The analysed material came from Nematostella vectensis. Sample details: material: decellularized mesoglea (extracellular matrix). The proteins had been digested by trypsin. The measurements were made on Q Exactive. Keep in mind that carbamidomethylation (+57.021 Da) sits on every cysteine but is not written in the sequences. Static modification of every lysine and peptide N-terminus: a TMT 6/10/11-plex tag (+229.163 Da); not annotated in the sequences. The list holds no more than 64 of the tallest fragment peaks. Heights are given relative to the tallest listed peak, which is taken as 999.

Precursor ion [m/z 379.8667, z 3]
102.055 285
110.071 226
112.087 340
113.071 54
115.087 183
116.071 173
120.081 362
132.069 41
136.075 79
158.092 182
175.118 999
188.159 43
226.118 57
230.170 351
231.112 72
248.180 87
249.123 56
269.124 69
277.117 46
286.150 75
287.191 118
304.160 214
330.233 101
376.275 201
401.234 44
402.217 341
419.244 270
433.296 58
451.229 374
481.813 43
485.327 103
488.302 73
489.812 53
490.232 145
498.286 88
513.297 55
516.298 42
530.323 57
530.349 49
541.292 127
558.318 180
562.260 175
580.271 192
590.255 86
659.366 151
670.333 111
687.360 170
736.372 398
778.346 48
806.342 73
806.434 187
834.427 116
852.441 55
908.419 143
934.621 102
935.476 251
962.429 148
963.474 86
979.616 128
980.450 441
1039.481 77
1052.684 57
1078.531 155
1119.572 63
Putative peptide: GDREFER
ID confidence: 99%
Modified residues: only the fixed ones | Precursor mass error: +0.5 ppm | Matched intensity: 60% | Cleavages seen: 6 of 6 | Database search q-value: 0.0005 | Precursor neutral mass: 1136.578 Da | Order not shown by the fragments: none
Labelled peaks: 102.055 imm E, 112.087 imm R-NH3, 120.081 imm F, 158.092 y1-NH3, 175.118 y1, 226.118 y3 2+, 230.170 whole tag, 249.123 int(EF-CO), 277.117 int(EF), 286.150 y2-H2O, 287.191 b1, 304.160 y2, 402.217 b2, 451.229 y3, 530.323 a3, 541.292 b3-NH3, 558.318 b3, 562.260 y4-H2O, 580.271 y4, 659.366 a4, 670.333 b4-NH3, 687.360 b4, 736.372 y5, 806.434 a5, 834.427 b5, 935.476 a6, 963.474 b6